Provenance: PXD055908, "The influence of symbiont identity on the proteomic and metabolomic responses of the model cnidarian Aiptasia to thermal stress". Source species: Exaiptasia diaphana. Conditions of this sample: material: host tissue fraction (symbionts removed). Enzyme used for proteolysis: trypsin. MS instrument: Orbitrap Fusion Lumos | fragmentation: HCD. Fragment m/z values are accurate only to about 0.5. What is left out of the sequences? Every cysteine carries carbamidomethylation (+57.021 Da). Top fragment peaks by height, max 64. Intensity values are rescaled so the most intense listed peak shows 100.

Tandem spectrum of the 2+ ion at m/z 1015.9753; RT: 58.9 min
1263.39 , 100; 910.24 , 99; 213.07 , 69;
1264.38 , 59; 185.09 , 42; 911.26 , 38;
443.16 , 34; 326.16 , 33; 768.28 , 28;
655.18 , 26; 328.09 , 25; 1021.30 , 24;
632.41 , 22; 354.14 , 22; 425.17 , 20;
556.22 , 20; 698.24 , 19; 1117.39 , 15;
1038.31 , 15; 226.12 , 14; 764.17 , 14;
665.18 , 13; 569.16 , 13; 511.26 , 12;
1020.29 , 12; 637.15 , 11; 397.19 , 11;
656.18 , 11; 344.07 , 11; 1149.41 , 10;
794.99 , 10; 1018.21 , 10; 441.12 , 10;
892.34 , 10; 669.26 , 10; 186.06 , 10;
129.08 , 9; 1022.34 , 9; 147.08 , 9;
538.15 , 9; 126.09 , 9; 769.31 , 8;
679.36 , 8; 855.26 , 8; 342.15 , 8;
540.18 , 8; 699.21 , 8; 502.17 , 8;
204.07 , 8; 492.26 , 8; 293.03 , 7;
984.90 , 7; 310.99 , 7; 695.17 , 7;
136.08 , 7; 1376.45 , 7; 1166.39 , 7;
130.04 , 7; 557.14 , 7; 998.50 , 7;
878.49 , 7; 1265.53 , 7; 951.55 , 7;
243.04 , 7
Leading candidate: VIDDPDLPQQPDECYVK
Chance of being right: 0.99
Chemical formula: C88H135N21O32S | Calculated mass: 2029.9303 Da | Error: +2.8 ppm | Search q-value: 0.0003 | Source protein: Methanethiol oxidase (A0A913X4R7) | Protein positions: 371-387 | Organism: Exaiptasia diaphana | Precursor neutral mass: 2029.936 Da
Fragment ions:
- 129.08: y1-H2O+
- 136.08: imm. Y
- 147.08: y1+
- 185.09: a2+
- 213.07: b2+
- 310.99: b3-NH3+
- 328.09: b3+
- 425.17: b4-H2O+
- 443.16: b4+
- 540.18: b5+
- 569.16: y4+
- 632.41: y10++
- 637.15: b6-H2O+
- 655.18: b6+
- 656.18: b6+ 13C
- 698.24: y5+
- 699.21: y5+ 13C
- 768.28: b7+
- 769.31: b7+ 13C
- 794.99: y13++
- 892.34: y7-H2O+
- 910.24: y7+
- 911.26: y7+ 13C
- 1020.29: y8-H2O+
- 1021.30: y8-NH3+
- 1022.34: y8-NH3+ 13C
- 1038.31: y8+
- 1149.41: y9-NH3+
- 1166.39: y9+
- 1263.39: y10+
- 1264.38: y10+ 13C
- 1376.45: y11+